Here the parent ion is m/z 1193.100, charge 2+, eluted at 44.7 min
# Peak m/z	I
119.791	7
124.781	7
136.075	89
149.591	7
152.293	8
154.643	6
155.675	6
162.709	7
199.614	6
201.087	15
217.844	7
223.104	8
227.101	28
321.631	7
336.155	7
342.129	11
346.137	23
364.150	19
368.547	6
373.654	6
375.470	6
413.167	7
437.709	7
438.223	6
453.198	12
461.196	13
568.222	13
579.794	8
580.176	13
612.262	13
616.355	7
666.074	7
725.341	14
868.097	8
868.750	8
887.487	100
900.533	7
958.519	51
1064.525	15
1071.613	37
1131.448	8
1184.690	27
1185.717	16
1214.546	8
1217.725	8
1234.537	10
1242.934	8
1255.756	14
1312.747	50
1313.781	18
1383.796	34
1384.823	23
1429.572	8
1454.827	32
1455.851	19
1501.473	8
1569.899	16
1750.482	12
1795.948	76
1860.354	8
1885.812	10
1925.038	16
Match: (ac)-ASYPEPEDAAGALLAPETGRTVK
Certainty: confident, 99%
Formula: C104H165N27O37
Calculated monoisotopic mass: 2384.1860 Da
Bonds covered: 12 of 22
Protein match: Forkhead box protein L2 (FOXL2, P58012)
Protein positions: 3-25
Residues whose order the peaks leave open: A1-S2, P6-D8, P16-K23
Fragment matches:
- imm Y, 136.075
- b_2, 201.087
- int(PE), 227.101
- a_3, 336.155
- int(PED), 342.129
- b_3-H2O, 346.137
- b_3, 364.150
- int(PEDA), 413.167
- int(PEPE), 453.198
- b_4, 461.196
- int(PEPED), 568.222
- y_8, 887.487
- y_9, 958.519
- y_10, 1071.613
- y_11, 1184.690
- y_12, 1255.756
- y_13, 1312.747
- y_14, 1383.796
- y_15, 1454.827
- y_18, 1795.948

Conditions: The sample material stems from Homo sapiens. The fragmentation method was HCD.